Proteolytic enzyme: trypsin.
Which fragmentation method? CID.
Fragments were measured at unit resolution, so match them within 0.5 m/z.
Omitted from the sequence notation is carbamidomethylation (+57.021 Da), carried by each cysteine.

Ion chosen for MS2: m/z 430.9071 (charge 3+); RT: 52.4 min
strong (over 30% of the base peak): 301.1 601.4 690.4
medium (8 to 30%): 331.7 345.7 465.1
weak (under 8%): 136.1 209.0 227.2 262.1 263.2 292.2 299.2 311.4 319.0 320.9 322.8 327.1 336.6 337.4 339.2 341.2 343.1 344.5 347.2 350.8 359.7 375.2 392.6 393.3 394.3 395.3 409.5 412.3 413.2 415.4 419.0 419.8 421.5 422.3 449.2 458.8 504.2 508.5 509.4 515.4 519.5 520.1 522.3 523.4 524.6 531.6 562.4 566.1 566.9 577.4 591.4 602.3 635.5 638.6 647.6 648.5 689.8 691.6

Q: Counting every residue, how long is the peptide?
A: A total of 11 residues.

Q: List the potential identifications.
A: LKGYEVPELSR - 0.99

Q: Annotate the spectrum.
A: y5^2 (301.1), b6 (690.4), y5 (601.4), b6^2 (345.7), b5 (591.4), b3 (299.2), y4 (504.2), y3 (375.2), b8^2 (458.8), y6^2 (350.8), b7^2 (394.3), imm. Y (136.1), b6 13C (691.6), y5 13C (602.3)

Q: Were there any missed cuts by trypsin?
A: Count: 1. Location: after K2.